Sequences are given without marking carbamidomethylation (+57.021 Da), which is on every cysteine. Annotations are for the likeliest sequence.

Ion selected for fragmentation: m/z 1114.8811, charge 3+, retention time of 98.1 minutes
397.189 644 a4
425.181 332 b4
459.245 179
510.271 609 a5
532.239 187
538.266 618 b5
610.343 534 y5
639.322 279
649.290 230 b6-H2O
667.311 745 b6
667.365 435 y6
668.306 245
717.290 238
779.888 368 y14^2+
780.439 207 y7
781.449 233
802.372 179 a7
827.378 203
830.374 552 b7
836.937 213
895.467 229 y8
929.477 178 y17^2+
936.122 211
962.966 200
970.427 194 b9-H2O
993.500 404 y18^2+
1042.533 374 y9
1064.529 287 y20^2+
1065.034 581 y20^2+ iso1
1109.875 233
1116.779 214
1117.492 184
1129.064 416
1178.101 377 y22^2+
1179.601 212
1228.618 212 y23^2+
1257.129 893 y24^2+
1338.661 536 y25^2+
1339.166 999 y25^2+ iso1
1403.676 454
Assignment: GYGFIEYGTVQAAQDAISAMNLFDLGGQHLR
Est. probability: 0.99
Modifications: none; Monoisotopic mass: 3341.6139 Da; Share of listed intensity explained: 73%; Bonds covered: 15 of 30; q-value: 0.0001; Neutral mass: 3341.621 Da; Order not fixed by the main ion series: G1-F4, V10-Q11, D15-I17, S18-L22, G27-R31

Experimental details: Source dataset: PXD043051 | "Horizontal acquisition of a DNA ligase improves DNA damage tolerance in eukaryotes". The analysed material came from Adineta vaga. Experimental condition: material: whole animal soluble protein extract. Protein cleavage by trypsin. Instrument of acquisition: timsTOF Pro.